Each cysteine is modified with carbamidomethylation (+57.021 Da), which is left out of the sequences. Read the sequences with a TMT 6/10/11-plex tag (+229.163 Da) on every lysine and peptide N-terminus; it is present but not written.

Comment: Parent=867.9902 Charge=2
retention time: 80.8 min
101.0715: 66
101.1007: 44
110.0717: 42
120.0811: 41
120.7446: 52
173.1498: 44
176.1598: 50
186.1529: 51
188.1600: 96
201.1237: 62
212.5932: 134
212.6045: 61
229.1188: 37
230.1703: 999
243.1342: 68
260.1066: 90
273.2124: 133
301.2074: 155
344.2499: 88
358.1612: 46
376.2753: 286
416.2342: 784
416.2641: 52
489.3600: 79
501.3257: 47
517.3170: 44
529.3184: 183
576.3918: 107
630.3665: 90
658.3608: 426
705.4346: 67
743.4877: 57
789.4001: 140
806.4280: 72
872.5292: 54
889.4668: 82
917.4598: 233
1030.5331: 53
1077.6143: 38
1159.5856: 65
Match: ADLEMQIESLK
Confidence in the match: 0.99
Modifications: only the fixed ones | Formula: C70[13C]8H133N15[15N]2O24S | Monoisotopic mass: 1733.9639 Da | Error: +1.1 ppm | Intensity explained: 81% | Backbone bonds with an ion: 10 of 10 | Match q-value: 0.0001 | Species: Homo sapiens | Observed mass: 1733.966 Da
Fragment annotation: immonium Q (101.0715), internal SL (201.1237), internal DL (229.1188), tag ion (230.1703), internal LE (243.1342), internal MQ (260.1066), a1 (273.2124), b1 (301.2074), internal DLE (358.1612), y1 (376.2753), b2 (416.2342), y2 (489.3600), a3 (501.3257), b3 (529.3184), y3 (576.3918), a4 (630.3665), b4 (658.3608), y4 (705.4346), b5 (789.4001), a6 (889.4668), b6 (917.4598), y7 (1077.6143), b8 (1159.5856)

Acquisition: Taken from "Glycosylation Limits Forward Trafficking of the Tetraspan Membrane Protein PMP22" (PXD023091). The analysed material came from Homo sapiens. The sample: strain: HEK293; material: cell lysate; treatment: anti-myc co-immunoprecipitation (PMP22 bait); extract: anti-myc immunoprecipitate; method: TMT 6-plex, MudPIT LC-MS/MS. Protein cleavage by trypsin. Fragmented by HCD.